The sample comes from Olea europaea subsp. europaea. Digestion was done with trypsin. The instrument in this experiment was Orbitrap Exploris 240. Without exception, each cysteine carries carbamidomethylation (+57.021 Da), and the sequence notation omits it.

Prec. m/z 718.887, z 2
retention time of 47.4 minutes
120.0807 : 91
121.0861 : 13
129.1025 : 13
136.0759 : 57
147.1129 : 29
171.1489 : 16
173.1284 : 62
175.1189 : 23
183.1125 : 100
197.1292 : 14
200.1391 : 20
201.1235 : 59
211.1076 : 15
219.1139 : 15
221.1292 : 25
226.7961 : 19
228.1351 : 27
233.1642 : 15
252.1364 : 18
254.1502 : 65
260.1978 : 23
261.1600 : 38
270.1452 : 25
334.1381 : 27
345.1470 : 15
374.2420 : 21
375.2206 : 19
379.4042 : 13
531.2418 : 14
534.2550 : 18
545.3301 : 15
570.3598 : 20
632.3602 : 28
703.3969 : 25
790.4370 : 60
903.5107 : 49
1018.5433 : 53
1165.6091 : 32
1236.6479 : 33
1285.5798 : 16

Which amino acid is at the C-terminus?
K (lysine).

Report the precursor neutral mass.
Applying (m/z − 1.00728) × 2 yields 1435.759 Da.

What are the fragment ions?
120.0807 -> imm F, 129.1025 -> y1-H2O, 147.1129 -> y1, 173.1284 -> a2, 183.1125 -> b2-H2O, 201.1235 -> b2, 219.1139 -> internal AF, 254.1502 -> b3-H2O, 260.1978 -> y2, 334.1381 -> internal AFD, 375.2206 -> y3, 534.2550 -> b5, 545.3301 -> y5, 632.3602 -> y6, 703.3969 -> y7, 790.4370 -> y8, 903.5107 -> y9, 1018.5433 -> y10, 1165.6091 -> y11, 1236.6479 -> y12

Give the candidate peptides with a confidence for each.
VTAFDLSASGIDLK - 0.99

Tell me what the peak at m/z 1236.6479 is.
It is y12 at m/z 1236.6479: the last 12 residues (AFDLSASGIDLK), charge 1+.

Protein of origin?
Salicylic acid-binding 2 (OLEA9_A038228, A0A8S0U4K2), residues 36 to 49.